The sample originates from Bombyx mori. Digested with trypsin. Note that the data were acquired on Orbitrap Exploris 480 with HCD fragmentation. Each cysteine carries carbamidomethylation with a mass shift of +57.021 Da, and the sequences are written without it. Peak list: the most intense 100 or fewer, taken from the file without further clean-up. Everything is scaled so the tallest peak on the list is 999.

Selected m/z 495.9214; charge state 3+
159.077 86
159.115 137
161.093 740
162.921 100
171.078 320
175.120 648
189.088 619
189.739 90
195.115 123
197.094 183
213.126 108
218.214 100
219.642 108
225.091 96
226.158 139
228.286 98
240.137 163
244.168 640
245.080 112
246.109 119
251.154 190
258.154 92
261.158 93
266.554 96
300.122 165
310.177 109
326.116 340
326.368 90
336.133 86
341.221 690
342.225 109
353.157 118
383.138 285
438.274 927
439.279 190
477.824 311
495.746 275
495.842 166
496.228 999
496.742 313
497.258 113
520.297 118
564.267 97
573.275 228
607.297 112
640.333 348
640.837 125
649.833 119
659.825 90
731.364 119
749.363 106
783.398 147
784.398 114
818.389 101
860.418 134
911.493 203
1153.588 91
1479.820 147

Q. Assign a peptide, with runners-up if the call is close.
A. STEEKKDETPPPK - secure

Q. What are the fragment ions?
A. 161.093: a2, 171.078: b2-H2O, 189.088: b2, 195.115: internal PP, 219.642: y4(2+), 226.158: y2-H2O, 244.168: y2, 245.080: internal DE, 261.158: y5-H2O(2+), 300.122: b3-H2O, 341.221: y3, 342.225: y3+i, 438.274: y4, 439.279: y4+i, 520.297: y9(2+), 564.267: b10-H2O(2+), 573.275: b10(2+), 640.333: y11-H2O(2+), 640.837: y11-H2O(2+)+i, 783.398: y7, 784.398: y7+i, 818.389: b7, 911.493: y8

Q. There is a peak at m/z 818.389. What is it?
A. m/z 818.389 corresponds to b7, i.e. the first 7 residues (STEEKKD), charge 1+.